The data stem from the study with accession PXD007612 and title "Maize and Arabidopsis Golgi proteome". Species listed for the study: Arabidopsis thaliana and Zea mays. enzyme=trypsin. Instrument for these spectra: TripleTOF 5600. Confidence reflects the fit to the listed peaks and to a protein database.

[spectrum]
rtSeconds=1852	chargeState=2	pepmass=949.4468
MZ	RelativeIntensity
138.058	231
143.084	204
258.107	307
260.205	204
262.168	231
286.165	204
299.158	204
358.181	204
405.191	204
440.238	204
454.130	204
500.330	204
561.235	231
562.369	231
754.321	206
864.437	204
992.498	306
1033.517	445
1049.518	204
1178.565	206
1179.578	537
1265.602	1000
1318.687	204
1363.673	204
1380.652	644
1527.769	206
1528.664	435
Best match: AADLFDSEGQSSQSNTIK
Estimated probability: 99%
Precursor mass error: +4.7 ppm; Explained intensity: 42%; Bond coverage: 9 of 17; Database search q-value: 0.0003; Measured neutral mass: 1896.879 Da
Ion assignments: 1265.60 y12, 1380.65 y13, 258.11 b3, 992.50 y9, 1178.57 y11, 143.08 b2, 260.21 y2, 864.44 y8, 1049.52 y10